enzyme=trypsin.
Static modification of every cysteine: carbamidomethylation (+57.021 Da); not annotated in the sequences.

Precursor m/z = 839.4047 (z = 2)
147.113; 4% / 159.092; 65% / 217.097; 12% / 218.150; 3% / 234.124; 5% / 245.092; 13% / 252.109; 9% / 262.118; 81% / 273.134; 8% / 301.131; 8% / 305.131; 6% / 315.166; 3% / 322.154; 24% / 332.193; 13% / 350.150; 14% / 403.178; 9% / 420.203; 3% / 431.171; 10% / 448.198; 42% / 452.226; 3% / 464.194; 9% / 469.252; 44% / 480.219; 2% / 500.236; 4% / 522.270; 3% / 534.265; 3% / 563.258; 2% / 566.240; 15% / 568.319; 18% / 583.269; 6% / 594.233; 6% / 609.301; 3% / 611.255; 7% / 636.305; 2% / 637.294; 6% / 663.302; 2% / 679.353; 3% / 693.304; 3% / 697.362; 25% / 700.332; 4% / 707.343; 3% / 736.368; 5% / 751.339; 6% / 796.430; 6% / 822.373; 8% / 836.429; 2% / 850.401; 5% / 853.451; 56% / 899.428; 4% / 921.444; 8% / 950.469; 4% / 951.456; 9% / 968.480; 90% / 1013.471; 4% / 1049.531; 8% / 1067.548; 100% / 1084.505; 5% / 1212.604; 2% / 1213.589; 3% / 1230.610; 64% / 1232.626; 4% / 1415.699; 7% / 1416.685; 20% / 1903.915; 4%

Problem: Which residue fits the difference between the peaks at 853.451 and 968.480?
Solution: The peaks are 115.029 apart, matching aspartate (D) with residue mass 115.027.

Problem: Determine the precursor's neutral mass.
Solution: In daltons, 1676.795, from (m/z − 1.00728) × 2.

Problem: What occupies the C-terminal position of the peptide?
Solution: Lysine [K].

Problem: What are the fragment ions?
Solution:
147.113: y1
159.092: immonium W
218.150: y2
234.124: a2
245.092: b2-NH3
252.109: int. HN
262.118: b2
273.134: int. NW-CO
301.131: int. NW
315.166: y3-NH3
322.154: int. WY-CO
332.193: y3
350.150: int. WY
420.203: a3
431.171: b3-NH3
448.198: b3
452.226: y4-NH3
464.194: int. NWY
469.252: y4
480.219: int. EVHN
563.258: int. NWYV
568.319: y5
583.269: a4
594.233: b4-NH3
611.255: b4
679.353: y6-H2O
693.304: b5-NH3
697.362: y6
700.332: y12-NH3^2
796.430: y7
836.429: y8-NH3
853.451: y8
950.469: y9-H2O
951.456: y9-NH3
968.480: y9
1049.531: y10-H2O
1067.548: y10
1212.604: y11-H2O
1213.589: y11-NH3
1230.610: y11
1416.685: y12

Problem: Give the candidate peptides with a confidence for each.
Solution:
- FNWYVDGVEVHNAK (0.99)

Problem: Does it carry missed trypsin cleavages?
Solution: There are none.